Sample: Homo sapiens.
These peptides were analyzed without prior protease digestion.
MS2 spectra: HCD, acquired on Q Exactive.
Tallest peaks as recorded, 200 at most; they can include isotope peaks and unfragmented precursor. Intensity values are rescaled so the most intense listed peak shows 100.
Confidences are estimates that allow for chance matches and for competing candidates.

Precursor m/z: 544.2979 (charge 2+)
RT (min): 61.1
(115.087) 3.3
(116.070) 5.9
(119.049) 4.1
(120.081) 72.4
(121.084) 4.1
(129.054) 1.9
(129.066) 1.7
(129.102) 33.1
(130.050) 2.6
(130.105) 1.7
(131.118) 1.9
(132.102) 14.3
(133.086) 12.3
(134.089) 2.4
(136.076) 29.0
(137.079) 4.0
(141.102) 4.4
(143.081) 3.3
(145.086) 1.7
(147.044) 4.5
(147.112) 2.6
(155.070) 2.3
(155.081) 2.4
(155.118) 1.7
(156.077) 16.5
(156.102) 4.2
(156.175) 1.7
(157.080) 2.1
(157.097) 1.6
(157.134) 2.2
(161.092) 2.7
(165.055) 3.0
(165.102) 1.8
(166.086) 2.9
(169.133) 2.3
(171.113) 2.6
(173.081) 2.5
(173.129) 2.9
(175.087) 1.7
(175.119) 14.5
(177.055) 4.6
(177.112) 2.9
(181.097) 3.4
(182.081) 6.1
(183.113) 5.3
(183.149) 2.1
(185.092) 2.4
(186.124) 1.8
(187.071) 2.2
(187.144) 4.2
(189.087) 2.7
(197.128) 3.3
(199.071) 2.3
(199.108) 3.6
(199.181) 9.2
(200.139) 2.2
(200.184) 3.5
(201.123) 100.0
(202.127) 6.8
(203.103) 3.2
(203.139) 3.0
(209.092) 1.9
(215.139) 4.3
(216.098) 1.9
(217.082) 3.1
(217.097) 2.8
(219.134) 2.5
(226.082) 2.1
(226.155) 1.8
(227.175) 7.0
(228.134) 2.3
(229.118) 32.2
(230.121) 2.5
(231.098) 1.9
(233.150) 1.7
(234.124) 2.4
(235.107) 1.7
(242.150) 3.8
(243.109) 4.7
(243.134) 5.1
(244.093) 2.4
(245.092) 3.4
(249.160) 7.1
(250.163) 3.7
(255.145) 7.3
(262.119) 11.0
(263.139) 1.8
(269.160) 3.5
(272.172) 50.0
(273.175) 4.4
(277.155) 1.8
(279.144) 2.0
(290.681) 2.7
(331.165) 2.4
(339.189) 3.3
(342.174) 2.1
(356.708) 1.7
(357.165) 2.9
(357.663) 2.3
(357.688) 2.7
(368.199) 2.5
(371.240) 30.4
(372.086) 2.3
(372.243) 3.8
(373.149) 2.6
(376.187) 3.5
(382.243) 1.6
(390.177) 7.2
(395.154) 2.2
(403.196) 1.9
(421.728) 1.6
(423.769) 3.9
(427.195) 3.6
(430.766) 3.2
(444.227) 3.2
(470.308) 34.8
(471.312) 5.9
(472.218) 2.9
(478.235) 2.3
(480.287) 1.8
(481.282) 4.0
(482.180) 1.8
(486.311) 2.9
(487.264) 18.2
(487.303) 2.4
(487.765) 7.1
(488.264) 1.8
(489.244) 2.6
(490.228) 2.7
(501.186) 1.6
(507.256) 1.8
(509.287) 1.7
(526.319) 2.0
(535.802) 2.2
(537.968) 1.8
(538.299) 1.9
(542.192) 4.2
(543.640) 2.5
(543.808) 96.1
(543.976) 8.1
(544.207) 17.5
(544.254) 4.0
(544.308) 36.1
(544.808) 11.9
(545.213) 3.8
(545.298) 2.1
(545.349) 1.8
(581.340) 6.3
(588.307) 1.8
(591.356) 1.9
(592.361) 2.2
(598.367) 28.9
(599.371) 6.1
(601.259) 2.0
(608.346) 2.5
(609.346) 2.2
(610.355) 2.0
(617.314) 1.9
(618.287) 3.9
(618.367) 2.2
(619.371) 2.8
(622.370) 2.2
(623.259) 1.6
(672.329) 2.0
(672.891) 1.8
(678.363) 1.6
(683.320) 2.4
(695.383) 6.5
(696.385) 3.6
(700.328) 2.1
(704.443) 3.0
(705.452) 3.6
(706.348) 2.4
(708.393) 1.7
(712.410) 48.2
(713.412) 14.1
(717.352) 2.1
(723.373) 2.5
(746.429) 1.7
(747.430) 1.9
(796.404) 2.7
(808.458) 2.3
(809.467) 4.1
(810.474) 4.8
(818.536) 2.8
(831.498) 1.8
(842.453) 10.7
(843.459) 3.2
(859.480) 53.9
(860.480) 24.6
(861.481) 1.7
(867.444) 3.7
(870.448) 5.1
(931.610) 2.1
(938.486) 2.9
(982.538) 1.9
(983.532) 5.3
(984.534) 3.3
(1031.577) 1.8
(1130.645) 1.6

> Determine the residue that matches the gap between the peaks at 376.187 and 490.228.
The peaks are 114.041 apart, matching asparagine (N) with residue mass 114.043.

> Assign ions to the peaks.
175.119 [y1 +R], 272.172 [y2 +P], 371.240 [y3 +V], 470.308 [y4 +V], 598.367 [y5 +Q], 712.410 [y6 +N], 356.708 [y6 2+], 859.480 [y7 +F], 229.118 [b2 +DI], 376.187 [b3 +F], 490.228 [b4 +N], 618.287 [b5 +Q], 717.352 [b6 +V], 255.145 [y2-NH3], 581.340 [y5-NH3], 695.383 [y6-NH3], 842.453 [y7-NH3], 421.728 [y7-NH3 2+], 472.218 [b4-H2O], 601.259 [b5-NH3], 700.328 [b6-NH3], 201.123 [a2], 169.133 [VP-CO internal], 197.128 [VP internal], 200.139 [QV-CO internal], 228.134 [QV internal], 234.124 [FN-CO internal], 243.109 [NQ internal], 262.119 [FN internal], 342.174 [NQV internal], 390.177 [FNQ internal], 489.244 [FNQV internal], 120.081 [imm(F)], 121.084 [imm(F) isotope], 202.127 [a2 isotope], 230.121 [b2 isotope], 273.175 [y2 isotope], 372.243 [y3 isotope], 471.312 [y4 isotope], 599.371 [y5 isotope], 696.385 [y6-NH3 isotope], 713.412 [y6 isotope], 843.459 [y7-NH3 isotope], 860.480 [y7 isotope], 861.481 [y7 2nd isotope]

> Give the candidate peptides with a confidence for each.
DIFNQVVPR
Match confidence: 0.99

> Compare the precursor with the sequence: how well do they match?
m/z (calc) = 544.2984; error = -0.9 ppm.

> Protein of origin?
NAD-dependent protein deacetylase sirtuin-1 (SIRT1, Q96EB6), residues 386 to 394.

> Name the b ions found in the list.
b2, b3, b4, b5 and b6.

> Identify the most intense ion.
For m/z 201.123, the assignment is a2: the first 2 residues (DI), charge 1+, minus CO.